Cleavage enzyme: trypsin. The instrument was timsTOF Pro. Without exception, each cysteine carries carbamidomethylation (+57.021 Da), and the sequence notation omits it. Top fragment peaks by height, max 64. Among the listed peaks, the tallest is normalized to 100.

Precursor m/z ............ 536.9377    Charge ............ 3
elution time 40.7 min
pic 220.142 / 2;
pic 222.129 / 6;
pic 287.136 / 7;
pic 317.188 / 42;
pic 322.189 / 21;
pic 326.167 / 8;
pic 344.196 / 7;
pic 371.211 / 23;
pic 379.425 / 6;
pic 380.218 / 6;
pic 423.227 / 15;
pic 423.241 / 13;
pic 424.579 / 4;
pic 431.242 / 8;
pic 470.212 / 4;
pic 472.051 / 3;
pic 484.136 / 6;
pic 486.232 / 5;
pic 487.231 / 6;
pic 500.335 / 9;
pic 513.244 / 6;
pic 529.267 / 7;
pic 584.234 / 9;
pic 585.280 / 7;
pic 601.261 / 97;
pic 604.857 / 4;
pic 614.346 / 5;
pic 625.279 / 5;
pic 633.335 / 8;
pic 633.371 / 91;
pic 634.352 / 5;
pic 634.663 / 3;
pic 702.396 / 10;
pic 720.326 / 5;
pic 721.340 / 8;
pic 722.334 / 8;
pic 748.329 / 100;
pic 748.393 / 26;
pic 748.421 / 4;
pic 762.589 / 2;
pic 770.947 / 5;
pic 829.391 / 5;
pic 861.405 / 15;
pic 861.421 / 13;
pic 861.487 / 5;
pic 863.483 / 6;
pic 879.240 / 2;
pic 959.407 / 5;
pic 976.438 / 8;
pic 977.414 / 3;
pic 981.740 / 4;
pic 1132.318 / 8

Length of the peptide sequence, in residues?
Residue count: 13.

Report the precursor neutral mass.
With 1.00728 as the proton mass, (m/z − 1.00728) × 3 = 1607.791 Da.

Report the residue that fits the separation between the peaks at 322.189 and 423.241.
Subtraction gives 101.052, which matches the residue mass of threonine (T) (101.048).

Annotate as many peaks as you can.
{"748.329": "b(6)", "601.261": "b(5)", "633.371": "y(5)", "317.188": "y(5)(2+)", "748.393": "y(6)", "322.189": "y(2)", "861.405": "b(7)", "423.241": "y(3)", "584.234": "b(5)-NH3", "431.242": "y(7)(2+)", "976.438": "b(8)", "585.280": "b(10)-NH3(2+)", "861.487": "y(7)", "486.232": "b(4)", "959.407": "b(8)-NH3"}

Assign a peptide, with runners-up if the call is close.
RVDDDFIDPLTFR
Conf.: confident

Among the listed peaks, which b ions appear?
b4, b5, b6, b7 and b8.